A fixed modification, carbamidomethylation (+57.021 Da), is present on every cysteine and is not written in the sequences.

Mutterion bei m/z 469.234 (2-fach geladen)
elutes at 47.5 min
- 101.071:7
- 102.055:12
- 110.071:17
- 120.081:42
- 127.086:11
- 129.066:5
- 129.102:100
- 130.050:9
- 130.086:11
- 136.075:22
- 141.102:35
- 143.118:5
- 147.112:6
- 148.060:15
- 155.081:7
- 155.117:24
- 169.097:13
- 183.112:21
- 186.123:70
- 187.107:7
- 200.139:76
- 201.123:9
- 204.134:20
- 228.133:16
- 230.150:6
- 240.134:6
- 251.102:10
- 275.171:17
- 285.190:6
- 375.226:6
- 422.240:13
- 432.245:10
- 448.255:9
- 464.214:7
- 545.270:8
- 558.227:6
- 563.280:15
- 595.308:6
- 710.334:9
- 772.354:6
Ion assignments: y1 +E = 148.060, y3 +KV = 375.226, y4 +G = 432.245, y5 +Y = 595.308, y6 +D = 710.334, b2 +NI = 228.133, y1-H2O = 130.050, a2 = 200.139, internal-GKV = 285.190, internal-YGKV = 448.255, internal-DYGK = 464.214, Imm-E = 102.055, Imm-Y = 136.075
Candidate peptides: {"NIDYGKVE": "90%"}
PTMs: none
Share of listed intensity explained: 29%
Protein match: Nucleotide-binding protein BSU11020 (yitK, O06746)
Location: 79-86
Peptide ends: one end was not made by the enzyme
Stretches of unproven order: N1-I2, K6-V7

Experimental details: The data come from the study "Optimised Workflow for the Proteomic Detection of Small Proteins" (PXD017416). Sample source (organism): Bacillus subtilis subsp. subtilis str. 168. Recorded for this sample: strain: 168 trp+; material: cells (intracellular proteins); extract: Lys-C digest; method: Q Exactive, HCD. Fragmentation type: HCD.